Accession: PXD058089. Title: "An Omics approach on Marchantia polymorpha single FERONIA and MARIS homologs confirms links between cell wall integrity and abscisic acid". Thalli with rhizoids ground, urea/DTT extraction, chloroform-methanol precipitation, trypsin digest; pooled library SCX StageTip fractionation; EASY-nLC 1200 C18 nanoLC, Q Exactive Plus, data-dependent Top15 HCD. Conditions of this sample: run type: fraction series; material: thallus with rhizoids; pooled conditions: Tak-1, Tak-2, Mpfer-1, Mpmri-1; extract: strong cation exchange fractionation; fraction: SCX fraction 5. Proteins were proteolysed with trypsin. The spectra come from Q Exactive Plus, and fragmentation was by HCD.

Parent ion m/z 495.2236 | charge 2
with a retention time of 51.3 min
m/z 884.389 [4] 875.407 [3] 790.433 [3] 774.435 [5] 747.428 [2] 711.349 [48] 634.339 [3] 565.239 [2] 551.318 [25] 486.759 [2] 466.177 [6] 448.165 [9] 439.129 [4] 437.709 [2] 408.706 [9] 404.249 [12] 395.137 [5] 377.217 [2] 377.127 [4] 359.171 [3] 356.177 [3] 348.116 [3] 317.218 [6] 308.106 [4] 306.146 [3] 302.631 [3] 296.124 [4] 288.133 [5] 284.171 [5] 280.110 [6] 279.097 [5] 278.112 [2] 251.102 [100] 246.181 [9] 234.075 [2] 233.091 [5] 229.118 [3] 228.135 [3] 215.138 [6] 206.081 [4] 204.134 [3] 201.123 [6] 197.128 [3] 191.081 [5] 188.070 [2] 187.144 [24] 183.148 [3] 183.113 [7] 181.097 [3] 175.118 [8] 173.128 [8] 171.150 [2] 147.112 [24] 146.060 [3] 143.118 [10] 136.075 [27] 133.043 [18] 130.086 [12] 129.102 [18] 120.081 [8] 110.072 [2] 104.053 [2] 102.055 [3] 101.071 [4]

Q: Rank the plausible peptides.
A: DYC(cam)FSAVK (prob. 99%)

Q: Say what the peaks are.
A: 120.081 is F immonium, 129.102 is y1-H2O, 130.086 is y1-NH3, 133.043 is C(cam) immonium, 136.075 is Y immonium, 147.112 is y1, 246.181 is y2, 251.102 is a2, 279.097 is b2, 280.110 is int. C(cam)F-CO, 288.133 is int. FSA-H2O, 306.146 is int. FSA, 308.106 is int. C(cam)F, 317.218 is y3, 356.177 is y6++, 377.127 is int. C(cam)FS-H2O, 395.137 is int. C(cam)FS, 404.249 is y4, 437.709 is y7++, 439.129 is b3, 466.177 is int. C(cam)FSA, 551.318 is y5, 711.349 is y6

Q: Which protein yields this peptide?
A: P-type ATPase N-terminal domain-containing protein (AXG93_4031s1000, A0A176WCY6), residues 436 to 443 (other genes whose proteins hold it: 7).